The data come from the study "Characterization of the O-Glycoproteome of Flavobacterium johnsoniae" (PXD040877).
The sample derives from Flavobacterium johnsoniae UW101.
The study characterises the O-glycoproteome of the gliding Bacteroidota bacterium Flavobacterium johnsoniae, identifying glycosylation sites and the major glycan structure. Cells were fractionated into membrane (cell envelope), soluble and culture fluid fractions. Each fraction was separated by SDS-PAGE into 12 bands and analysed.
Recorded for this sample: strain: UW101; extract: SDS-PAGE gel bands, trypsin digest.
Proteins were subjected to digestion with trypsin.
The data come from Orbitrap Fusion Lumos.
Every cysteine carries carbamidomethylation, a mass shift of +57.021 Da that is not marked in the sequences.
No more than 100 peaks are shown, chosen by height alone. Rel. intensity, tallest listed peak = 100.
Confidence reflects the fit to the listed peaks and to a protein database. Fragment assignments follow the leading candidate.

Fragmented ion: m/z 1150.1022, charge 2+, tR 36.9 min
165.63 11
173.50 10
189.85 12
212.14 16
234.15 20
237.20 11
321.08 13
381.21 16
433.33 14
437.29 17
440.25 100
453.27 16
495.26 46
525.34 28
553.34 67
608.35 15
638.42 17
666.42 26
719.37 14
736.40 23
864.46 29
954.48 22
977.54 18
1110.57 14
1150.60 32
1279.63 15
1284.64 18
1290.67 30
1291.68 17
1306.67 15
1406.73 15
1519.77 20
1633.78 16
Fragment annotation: 234.15: y2, 381.21: y3, 495.26: y4, 608.35: y5, 736.40: y6, 864.46: y7, 977.54: y8, 1290.67: y11, 1519.77: y13, 1633.78: y14, 440.25: b4, 553.34: b5, 666.42: b6, 719.37: y6-NH3, 525.34: a5, 638.42: a6, 1291.68: y11+i
Candidate: (+26.02)-IGKDIINNDGQQIQQLNFSK (85%)
Mass error: -3.0 ppm
Bond coverage: 12 of 19
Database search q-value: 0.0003
Taxon: Flavobacterium johnsoniae
Precursor neutral mass: 2298.190 Da